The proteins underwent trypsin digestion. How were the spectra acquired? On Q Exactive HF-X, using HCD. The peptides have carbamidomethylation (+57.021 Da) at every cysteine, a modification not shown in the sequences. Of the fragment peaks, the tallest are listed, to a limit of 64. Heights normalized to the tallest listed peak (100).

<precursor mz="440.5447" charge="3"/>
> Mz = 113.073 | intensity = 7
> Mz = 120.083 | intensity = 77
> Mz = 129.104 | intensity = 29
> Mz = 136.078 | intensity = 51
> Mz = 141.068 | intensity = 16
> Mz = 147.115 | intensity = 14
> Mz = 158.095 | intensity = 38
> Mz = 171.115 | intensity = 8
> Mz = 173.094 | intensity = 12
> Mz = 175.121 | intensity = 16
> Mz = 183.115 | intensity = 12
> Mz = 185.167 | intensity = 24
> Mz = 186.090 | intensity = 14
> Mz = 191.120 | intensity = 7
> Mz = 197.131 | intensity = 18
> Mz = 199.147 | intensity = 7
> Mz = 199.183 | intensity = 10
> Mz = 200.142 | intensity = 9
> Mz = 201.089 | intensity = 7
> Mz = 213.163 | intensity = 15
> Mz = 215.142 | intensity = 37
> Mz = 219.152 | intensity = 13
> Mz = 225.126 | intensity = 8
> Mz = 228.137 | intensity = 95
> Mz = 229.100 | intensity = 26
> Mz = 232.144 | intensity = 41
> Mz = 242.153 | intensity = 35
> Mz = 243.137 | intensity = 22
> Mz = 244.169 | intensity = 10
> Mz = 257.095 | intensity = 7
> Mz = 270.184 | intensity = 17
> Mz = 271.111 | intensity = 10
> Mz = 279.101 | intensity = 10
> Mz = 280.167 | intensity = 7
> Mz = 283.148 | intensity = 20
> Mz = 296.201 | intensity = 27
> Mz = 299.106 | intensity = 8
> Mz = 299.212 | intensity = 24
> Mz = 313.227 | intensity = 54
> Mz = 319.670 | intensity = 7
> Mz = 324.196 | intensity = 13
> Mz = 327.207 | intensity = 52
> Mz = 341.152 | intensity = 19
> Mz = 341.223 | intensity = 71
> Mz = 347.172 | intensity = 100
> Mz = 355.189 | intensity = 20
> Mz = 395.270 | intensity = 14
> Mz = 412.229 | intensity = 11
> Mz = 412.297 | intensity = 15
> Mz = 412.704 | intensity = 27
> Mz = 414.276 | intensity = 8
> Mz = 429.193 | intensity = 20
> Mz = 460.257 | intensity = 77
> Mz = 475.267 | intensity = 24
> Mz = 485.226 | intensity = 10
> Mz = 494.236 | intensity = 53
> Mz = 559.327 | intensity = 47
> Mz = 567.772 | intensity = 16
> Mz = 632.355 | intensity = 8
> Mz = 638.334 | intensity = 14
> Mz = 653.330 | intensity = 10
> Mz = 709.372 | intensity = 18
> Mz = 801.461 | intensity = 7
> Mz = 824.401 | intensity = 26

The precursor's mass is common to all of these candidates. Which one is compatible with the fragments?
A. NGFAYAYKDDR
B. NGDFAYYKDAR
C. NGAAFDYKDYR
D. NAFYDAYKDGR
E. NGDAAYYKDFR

Select D (NAFYDAYKDGR).

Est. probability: 99%
Interpreted peaks: 347.172 (y3), 120.083 (F immonium), 494.236 (y8++), 136.078 (Y immonium), 232.144 (y2), 158.095 (a2), 412.704 (y7++), 824.401 (y7), 475.267 (y4), 355.189 (y6++), 709.372 (y6), 175.121 (y1), 567.772 (y9++), 638.334 (y5), 186.090 (b2), 319.670 (y5++)